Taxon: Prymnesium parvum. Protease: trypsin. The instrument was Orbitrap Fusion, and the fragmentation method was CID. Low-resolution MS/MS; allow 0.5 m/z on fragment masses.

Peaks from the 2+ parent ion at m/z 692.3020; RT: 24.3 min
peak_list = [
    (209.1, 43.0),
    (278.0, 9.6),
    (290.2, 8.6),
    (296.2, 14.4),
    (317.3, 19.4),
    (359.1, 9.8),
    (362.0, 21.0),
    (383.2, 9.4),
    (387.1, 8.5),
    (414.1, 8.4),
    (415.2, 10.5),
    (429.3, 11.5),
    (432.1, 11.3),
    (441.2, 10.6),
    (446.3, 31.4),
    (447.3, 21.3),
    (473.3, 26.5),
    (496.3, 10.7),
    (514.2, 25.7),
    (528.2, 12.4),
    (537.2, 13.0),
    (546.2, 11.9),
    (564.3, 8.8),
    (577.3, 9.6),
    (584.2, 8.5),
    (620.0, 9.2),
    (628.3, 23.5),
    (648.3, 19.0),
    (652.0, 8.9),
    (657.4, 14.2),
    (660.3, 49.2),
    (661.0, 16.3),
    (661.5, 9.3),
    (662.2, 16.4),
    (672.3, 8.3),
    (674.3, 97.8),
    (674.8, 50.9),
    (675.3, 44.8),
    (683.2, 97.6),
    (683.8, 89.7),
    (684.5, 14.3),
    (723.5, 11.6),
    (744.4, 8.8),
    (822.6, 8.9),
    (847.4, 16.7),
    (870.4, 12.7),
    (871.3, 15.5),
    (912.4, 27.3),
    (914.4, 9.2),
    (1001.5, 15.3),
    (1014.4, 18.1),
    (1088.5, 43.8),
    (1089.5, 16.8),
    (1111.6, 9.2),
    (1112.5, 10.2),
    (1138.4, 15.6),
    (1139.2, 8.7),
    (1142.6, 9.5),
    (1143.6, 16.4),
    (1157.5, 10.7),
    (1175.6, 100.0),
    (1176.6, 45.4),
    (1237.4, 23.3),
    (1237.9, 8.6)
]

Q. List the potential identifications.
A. AHSSMM[Oxidation]GEGYAVK
How sure: 99%

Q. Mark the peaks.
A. 1175.6 [y11]; 683.2 [precursor-H2O++]; 1176.6 [y11 13C]; 1088.5 [y10]; 209.1 [b2]; 514.2 [b5]; 1237.4 [b12]; 317.3 [y3]; 1089.5 [y10 13C]; 847.4 [b8]; 1138.4 [b11]; 1001.5 [y9]; 296.2 [b3]; 870.4 [y8]; 723.5 [y7]; 496.3 [b5-H2O]; 383.2 [b4]; 1139.2 [b11 13C]

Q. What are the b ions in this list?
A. b2, b3, b4, b5, b8, b11 and b12.

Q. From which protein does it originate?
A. Phosphoglycerate kinase (AB1Y20_015805, A0AB34K1V0), residues 174 to 186.

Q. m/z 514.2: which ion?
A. At m/z 514.2: b5, corresponding to the first 5 residues (AHSSM), charge 1+.